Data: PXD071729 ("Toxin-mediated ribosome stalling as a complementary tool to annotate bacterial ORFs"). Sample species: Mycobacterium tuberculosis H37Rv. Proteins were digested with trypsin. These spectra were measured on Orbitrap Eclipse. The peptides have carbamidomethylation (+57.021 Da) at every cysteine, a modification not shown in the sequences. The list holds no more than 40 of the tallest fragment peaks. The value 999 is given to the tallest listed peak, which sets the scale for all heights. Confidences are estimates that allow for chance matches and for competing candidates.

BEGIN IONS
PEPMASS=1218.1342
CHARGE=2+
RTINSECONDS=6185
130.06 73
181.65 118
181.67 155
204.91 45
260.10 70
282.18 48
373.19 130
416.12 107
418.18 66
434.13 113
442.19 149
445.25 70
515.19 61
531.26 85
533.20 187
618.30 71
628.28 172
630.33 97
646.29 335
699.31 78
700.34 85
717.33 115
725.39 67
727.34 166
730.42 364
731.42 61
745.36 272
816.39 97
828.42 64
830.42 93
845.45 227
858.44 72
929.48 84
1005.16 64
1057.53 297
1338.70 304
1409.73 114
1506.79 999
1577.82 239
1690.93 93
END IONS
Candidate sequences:
* DGTCVLVIAPAPALPDDLATAAQR (very high, 99%)
Chemical formula: C105H175N29O35S
Monoisotopic mass: 2434.2526 Da
Precursor error: +0.5 ppm
Backbone bonds with an ion: 12 of 23
Protein: N5-carboxyaminoimidazole ribonucleotide synthase (purK, P9WHL9)
Residues: 227-250
Stretches of unproven order: D1-C4, P12-L14, P15-D16, L18-T20, A21-R24
Peaks accounted for: 1506.79 (y15); 730.42 (y7); 646.29 (b6); 1338.70 (y13); 1057.53 (y10); 745.36 (b7); 1577.82 (y16); 845.45 (y8); 533.20 (b5); 628.28 (b6-18); 727.34 (b7-18); 373.19 (internal CVL); 1409.73 (y14); 434.13 (b4); 416.12 (b4-18); 1690.93 (y17); 929.48 (b9); 858.44 (b8); 445.25 (y4); 260.10 (internal CV); 418.18 (internal GTCV); 828.42 (y8-17); 515.19 (b5-18); 282.18 (internal IAP)